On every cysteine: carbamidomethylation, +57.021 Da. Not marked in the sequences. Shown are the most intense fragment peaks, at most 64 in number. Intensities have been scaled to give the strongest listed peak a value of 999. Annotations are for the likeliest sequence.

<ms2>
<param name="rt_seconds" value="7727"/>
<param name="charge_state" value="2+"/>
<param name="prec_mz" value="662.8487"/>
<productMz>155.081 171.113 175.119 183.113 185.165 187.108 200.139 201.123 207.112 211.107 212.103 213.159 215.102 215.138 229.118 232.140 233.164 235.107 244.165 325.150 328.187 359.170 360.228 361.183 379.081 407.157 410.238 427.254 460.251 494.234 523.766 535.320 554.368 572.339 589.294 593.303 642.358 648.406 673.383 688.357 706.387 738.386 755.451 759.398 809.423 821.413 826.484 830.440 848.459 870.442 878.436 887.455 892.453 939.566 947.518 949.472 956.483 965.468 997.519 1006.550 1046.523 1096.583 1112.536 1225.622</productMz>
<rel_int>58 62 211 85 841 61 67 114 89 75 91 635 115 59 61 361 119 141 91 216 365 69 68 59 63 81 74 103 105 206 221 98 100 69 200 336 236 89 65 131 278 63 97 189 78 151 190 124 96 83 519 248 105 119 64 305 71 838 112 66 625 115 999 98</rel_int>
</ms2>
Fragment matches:
- y(10), 1112.536
- a(2), 185.165
- y(9), 965.468
- b(2), 213.159
- y(8), 878.436
- int. DIV, 328.187
- y(2), 232.140
- y(5), 593.303
- y(6), 706.387
- y(1), 175.119
- y(4), 494.234
- y(7), 821.413
- int. FS, 235.107
- int. DI-CO, 201.123
- y(11), 1225.622
- int. FS-CO, 207.112
- int. FSGD, 407.157
- b(3), 360.228
- int. DI, 229.118
Plausible peptides:
1) VLFSGDIVFDGR: 99%
Formula: C61H93N15O18; Theoretical neutral mass: 1323.6823 Da; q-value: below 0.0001; Protein match: Beta lactamase (cphA1, O67667); Residues: 199-210; Taxon: Aquifex aeolicus
Looks chimeric with: KYPPVGLALPGGFVEVGER (3+, m/z 662.37): y(3) 361.183, y(4) 460.251, y(5) 589.294, b(6) 642.358, y(6) 688.357, b(8) 826.484, y(8) 892.453, b(9) 939.566, y(9) 949.472, y(10) 1046.523

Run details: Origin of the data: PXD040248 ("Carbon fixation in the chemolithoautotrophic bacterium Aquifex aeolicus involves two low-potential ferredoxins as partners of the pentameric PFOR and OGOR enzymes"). The sample derives from Aquifex aeolicus. Experimental condition: strain: VF5; material: cells; medium: SME mineral medium with thiosulfate under H2/CO2; time: late exponential phase; extract: total protein extract (5% SDS), S-Trap digestion. The protease here was trypsin. Spectra were recorded on Q Exactive using HCD fragmentation.